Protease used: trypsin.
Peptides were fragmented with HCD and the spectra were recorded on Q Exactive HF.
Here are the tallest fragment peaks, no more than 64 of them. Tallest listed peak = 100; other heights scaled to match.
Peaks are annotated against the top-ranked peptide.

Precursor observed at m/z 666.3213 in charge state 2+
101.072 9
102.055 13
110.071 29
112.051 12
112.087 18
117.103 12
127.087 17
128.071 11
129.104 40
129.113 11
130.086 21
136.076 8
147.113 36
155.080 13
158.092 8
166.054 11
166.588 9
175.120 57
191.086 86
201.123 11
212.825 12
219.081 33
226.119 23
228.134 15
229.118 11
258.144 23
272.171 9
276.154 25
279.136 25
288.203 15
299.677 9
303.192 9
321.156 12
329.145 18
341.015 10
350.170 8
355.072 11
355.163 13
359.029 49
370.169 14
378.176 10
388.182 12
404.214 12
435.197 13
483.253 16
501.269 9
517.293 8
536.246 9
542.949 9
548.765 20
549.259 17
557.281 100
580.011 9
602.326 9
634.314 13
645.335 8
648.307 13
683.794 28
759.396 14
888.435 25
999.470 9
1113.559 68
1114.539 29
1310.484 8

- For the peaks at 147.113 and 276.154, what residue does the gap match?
  Spacing 129.041 -> glutamate (E), residue mass 129.043.

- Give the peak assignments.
  y1 (147.11) | y2 (276.15) | y3 (404.21) | y4 (517.29) | y6 (759.40) | y7 (888.44) | y9 (1113.56) | y9++ (557.28) | b2 (219.08) | y1-H2O (129.10) | y1-NH3 (130.09) | y2-H2O (258.14) | y8-NH3 (999.47) | y9-NH3++ (548.77) | b2-CH4SO (155.08) | a2 (191.09) | prec-CH4SO++ (634.31) | int. PQE (355.16) | imm. Q (101.07) | imm. E (102.06)

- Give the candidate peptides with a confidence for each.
  1. M[+15.9949]APQENQLQEK: 0.99

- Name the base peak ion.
  m/z 557.281 is assigned as y9++, that is, the last 9 residues (PQENQLQEK), charge 2+.